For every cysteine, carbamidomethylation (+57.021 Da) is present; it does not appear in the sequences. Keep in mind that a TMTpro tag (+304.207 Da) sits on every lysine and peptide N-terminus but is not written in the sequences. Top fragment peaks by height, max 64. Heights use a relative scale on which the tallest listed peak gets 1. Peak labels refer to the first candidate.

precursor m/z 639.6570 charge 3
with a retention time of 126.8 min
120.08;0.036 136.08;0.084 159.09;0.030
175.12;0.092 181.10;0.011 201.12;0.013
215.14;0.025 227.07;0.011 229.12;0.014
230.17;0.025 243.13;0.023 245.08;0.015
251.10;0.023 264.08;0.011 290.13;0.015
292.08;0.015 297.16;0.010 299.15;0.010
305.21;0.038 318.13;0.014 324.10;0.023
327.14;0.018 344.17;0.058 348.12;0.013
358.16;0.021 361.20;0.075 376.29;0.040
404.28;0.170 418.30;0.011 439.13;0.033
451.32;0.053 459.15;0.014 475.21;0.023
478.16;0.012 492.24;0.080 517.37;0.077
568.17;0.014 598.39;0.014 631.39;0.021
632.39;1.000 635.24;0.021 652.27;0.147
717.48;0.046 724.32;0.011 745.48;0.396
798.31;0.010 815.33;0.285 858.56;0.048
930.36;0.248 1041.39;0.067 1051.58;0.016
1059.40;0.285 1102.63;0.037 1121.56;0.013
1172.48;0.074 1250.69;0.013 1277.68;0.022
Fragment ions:
- imm(Y), 136.08
- imm(W), 159.09
- y1, 175.12
- internal LD-CO, 201.12
- internal LE-CO, 215.14
- internal ED-H2O, 227.07
- internal LD, 229.12
- internal LE, 243.13
- internal ED, 245.08
- internal CM-CO, 264.08
- internal CM, 292.08
- tag ion, 305.21
- y4-NH3++, 318.13
- internal YC, 324.10
- y2-NH3, 344.17
- internal LED, 358.16
- y2, 361.20
- a1, 376.29
- b1, 404.28
- internal DYC, 439.13
- y3-NH3, 475.21
- internal CMW, 478.16
- y3, 492.24
- b2, 517.37
- internal EDYC, 568.17
- b3, 632.39
- y4-NH3, 635.24
- y4, 652.27
- a4, 717.48
- b4, 745.48
- y5-NH3, 798.31
- y5, 815.33
- b5, 858.56
- y6, 930.36
- y7-H2O, 1041.39
- y7, 1059.40
- b7, 1102.63
- y8, 1172.48
Candidate peptides:
- VLDILEDYCMWR | 99%
Monoisotopic mass: 1915.9497 Da | Precursor mass error: -0.3 ppm | Matched intensity: 91% | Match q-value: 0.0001 | Neutral mass: 1915.949 Da

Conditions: Sample species: Mus musculus. Sample conditions: material: chondrocytes; extract: total protein (unenriched); fraction: 10. The proteins were cleaved with trypsin. What were the spectra measured on? Orbitrap Fusion Lumos.